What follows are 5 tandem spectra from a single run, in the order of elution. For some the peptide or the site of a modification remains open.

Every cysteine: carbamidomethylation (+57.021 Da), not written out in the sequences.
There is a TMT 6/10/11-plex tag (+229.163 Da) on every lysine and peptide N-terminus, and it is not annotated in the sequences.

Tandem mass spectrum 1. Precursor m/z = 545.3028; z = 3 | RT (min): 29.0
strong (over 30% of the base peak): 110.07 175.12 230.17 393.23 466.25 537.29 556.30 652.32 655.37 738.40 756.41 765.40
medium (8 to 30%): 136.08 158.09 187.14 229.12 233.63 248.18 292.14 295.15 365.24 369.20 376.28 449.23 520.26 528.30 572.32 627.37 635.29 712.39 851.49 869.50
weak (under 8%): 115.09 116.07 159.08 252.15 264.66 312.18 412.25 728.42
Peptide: YYVTIIDAPGHR
Match probability: 99%
Alternatives: none found
Monoisotopic mass: 1632.8827 Da | Precursor neutral mass: 1632.887 Da
Fragment annotation:
ion	m/z
Imm-H	110.07
Imm-Y	136.08
y1-NH3	158.09
y1	175.12
internal ID	229.12
intact tag	230.17
y4++	233.63
internal PGH	292.14
y2-NH3	295.15
y2	312.18
a1	365.24
y3	369.20
b1	393.23
y4-NH3	449.23
y4	466.25
y5-NH3	520.26
a2	528.30
y5	537.29
b2	556.30
a3	627.37
y6-NH3	635.29
y6	652.32
b3	655.37
a4	728.42
b4-H2O	738.40
b4	756.41
y7	765.40
b5-H2O	851.49
b5	869.50

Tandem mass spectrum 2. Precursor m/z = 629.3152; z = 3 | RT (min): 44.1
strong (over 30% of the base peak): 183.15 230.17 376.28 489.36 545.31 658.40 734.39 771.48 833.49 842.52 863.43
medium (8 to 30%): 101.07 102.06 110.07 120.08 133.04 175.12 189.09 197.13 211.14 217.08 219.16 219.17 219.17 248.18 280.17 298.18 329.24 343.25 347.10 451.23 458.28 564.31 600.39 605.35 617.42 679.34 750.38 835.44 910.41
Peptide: VEFEELCADLFER
Match probability: 99%
Alternatives: none found
Monoisotopic mass: 1884.9131 Da | Protein: Hypoxia up-regulated protein 1 (HYOU1, Q9Y4L1) | Precursor neutral mass: 1884.924 Da
Fragment annotation:
ion	m/z
Imm-E	102.06
Imm-F	120.08
Imm-C(cam)	133.04
y1	175.12
intact tag	230.17
b1	329.24
internal CAD	347.10
y3	451.23
b2	458.28
y4	564.31
b3	605.35
y5	679.34
b4	734.39
y6	750.38
a5	835.44
b5	863.43
y7	910.41

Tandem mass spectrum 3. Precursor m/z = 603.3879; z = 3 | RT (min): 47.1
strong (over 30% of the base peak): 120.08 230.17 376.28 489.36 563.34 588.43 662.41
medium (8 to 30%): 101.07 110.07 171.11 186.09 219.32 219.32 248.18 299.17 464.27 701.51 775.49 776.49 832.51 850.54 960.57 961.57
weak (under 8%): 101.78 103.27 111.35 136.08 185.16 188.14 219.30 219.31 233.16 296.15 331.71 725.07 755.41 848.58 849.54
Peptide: AYVVLGQFLVLK
Match probability: 99%
Alternatives: none found
Monoisotopic mass: 1807.1377 Da | Protein: Barrier-to-autointegration factor (BANF1, O75531) | Precursor neutral mass: 1807.142 Da
Fragment annotation:
ion	m/z
Imm-Q	101.07
Imm-F	120.08
Imm-Y	136.08
internal LG	171.11
internal GQ	186.09
intact tag	230.17
internal LGQ	299.17
y1	376.28
b2	464.27
y2	489.36
b3	563.34
y3	588.43
b4	662.41
y4	701.51
b5	775.49
b6	832.51
y5	848.58
b7	960.57

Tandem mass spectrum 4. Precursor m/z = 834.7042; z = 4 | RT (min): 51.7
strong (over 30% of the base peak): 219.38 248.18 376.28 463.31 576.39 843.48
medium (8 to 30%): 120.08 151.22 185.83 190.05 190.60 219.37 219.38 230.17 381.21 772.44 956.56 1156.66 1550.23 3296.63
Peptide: NLVSEAIAAGIFNDLGSGSNIDLCVISK
Match probability: 60%
Alternatives: none found
Precursor neutral mass: 3334.788 Da
Fragment annotation:
ion	m/z
Imm-F	120.08
intact tag	230.17
y1	376.28
y2	463.31
y3	576.39
b5	772.44
b6	843.48
b7	956.56

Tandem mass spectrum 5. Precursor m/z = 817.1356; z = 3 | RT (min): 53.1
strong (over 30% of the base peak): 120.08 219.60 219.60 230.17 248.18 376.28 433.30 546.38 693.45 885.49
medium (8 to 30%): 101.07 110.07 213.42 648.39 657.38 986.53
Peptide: AIENIDTLTNLESLFLGK
Match probability: 90%
Alternatives: none found
Monoisotopic mass: 2448.3881 Da | Protein: Protein phosphatase 1 regulatory subunit 7 (PPP1R7, Q15435) | Precursor neutral mass: 2448.385 Da
Fragment annotation:
ion	m/z
Imm-F	120.08
intact tag	230.17
y1	376.28
y2	433.30
y3	546.38
b4	657.38
y4	693.45
b6	885.49
b7	986.53

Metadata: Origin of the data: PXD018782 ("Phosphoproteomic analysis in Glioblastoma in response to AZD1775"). Source organism: Homo sapiens. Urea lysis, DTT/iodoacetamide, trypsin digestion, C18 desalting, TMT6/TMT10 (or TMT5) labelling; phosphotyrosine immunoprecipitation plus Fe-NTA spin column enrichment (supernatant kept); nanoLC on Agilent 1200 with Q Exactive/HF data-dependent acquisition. For digestion, trypsin was used. Fragmentation: HCD.